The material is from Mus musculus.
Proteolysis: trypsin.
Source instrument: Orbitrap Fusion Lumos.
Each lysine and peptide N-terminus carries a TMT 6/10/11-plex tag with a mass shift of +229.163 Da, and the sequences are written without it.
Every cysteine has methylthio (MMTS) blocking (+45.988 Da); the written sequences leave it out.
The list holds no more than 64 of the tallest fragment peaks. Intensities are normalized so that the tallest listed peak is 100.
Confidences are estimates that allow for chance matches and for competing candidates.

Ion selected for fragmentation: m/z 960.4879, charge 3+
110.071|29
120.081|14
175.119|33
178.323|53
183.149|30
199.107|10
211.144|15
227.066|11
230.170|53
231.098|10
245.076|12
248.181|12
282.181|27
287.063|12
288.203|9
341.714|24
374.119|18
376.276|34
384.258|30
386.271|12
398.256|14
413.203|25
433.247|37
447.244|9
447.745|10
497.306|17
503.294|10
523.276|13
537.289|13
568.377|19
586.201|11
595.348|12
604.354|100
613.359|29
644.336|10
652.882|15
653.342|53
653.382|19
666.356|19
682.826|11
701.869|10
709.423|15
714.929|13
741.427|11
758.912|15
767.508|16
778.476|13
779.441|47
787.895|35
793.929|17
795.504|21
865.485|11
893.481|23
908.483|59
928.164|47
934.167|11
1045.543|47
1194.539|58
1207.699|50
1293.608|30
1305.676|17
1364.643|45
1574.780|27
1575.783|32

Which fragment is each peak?
175.119 = y1 +R; 288.203 = y2 +I; 503.294 = y4 +NT; 779.441 = y6 +LY; 908.483 = y7 +E; 1045.543 = y8 +H; 523.276 = y8 2+; 1194.539 = y9 +C; 1293.608 = y10 +V; 1364.643 = y11 +A; 682.826 = y11 2+; 1574.780 = y13 +PI; 787.895 = y13 2+; 386.271 = b1 +R; 666.356 = b3 +LS[+79.9663]; 893.481 = b5 +NL; 447.244 = b5 2+; 1305.676 = b9; 653.342 = b9 2+; 701.869 = b10 2+ +P; 793.929 = b12 2+ +IA; 568.377 = b3-H3PO4; 341.714 = b4-H3PO4 2+; 795.504 = b5-H3PO4; 398.256 = b5-H3PO4 2+; 497.306 = b7-H3PO4 2+; 537.289 = b7-H2O 2+; 1207.699 = b9-H3PO4; 604.354 = b9-H3PO4 2+; 644.336 = b9-H2O 2+; 652.882 = b10-H3PO4 2+; 709.423 = b11-H3PO4 2+; 865.485 = a5; 183.149 = internal LP-CO; 199.107 = internal PT; 211.144 = internal LP; 282.181 = internal PIA; 287.063 = internal CH; 413.203 = internal PTVD; 110.071 = imm(H); 230.170 = intact tag; 447.745 = b5 2+ iso1; 653.382 = b10-H3PO4 2+ iso1; 1575.783 = y13 iso1

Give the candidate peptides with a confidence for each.
RLS[+79.9663]NLPTVDPIAVCHELYNTIR (near certain)

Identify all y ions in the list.
y1, y2, y4, y6, y7, y8, y9, y10, y11 and y13.